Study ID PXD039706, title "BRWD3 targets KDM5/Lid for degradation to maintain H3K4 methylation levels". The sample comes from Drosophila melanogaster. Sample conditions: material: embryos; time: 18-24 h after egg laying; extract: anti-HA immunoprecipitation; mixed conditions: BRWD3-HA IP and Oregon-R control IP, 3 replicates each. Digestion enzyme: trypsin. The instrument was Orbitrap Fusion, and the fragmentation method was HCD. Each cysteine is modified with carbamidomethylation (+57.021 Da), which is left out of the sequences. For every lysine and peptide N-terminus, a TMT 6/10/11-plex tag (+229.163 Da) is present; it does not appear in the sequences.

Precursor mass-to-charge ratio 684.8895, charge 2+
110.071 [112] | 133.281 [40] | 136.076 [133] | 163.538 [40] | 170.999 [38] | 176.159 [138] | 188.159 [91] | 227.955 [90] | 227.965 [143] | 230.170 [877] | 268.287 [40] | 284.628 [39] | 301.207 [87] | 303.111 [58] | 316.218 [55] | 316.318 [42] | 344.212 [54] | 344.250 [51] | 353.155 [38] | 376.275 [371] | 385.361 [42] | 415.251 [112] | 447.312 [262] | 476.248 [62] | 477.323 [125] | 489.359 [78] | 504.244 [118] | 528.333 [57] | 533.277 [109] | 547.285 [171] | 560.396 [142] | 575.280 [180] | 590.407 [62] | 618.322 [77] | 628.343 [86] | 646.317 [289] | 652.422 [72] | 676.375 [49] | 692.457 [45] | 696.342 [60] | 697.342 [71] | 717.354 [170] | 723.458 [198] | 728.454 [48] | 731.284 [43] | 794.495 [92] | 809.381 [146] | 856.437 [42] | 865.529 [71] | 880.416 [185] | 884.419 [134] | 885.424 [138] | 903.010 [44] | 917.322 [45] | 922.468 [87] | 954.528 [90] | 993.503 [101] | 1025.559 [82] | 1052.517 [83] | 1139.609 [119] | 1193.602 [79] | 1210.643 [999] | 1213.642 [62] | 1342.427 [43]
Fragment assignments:
y1: 376.275
y2: 489.359
y3: 652.422
y5: 865.529
y6: 1025.559
b1: 344.212
b2: 504.244
b4: 717.354
b5: 880.416
b6: 993.503
a1: 316.218
a2: 476.248
precursor-17^2: 676.375
Imm-Y: 136.076
intact tag: 230.170
Peptide candidates:
  NCVNYIK (high, 99%)
Molecular formula: C55[13C]8H103N13[15N]2O16S
Monoisotopic mass: 1367.7637 Da
Mass error: +0.5 ppm
Bonds covered: 5 of 6
Taxon: Drosophila melanogaster